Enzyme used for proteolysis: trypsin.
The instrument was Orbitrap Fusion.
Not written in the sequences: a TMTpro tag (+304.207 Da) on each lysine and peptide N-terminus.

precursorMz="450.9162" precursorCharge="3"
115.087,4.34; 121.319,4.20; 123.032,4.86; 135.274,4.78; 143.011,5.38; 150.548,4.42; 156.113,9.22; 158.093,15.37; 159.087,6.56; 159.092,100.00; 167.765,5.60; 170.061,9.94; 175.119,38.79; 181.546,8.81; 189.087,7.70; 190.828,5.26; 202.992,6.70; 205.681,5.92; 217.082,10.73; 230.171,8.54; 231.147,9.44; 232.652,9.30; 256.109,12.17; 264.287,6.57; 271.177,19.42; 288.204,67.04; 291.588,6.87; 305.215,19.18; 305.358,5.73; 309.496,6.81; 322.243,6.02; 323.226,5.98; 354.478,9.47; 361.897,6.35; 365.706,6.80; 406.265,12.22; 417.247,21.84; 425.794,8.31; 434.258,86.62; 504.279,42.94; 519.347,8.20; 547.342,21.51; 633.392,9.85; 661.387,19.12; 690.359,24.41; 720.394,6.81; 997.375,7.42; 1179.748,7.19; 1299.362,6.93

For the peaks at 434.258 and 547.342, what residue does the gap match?
The distance between the peaks is 113.084, which fits the residue mass of leucine or isoleucine (L/I), 113.084.

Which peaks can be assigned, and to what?
ion	m/z
y1 +R	175.119
y2 +L	288.204
y3 +E	417.247
y4 +S	504.279
y5 +W	690.359
b1 +E	434.258
b2 +L	547.342
b3 +N	661.387
y1-NH3	158.093
y2-NH3	271.177
a1	406.265
a2	519.347
a3	633.392
internal SE-CO	189.087
internal SE	217.082
imm(W)	159.092
whole tag	305.215

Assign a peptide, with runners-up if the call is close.
* ELNWSELR | 99%

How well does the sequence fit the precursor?
The deviation from the calculated m/z of 450.9161 is +0.3 ppm.

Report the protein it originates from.
Glycerol-3-phosphate dehydrogenase, mitochondrial (Gpd2, Q64521), residues 580 to 587.

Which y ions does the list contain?
y1, y2, y3, y4 and y5.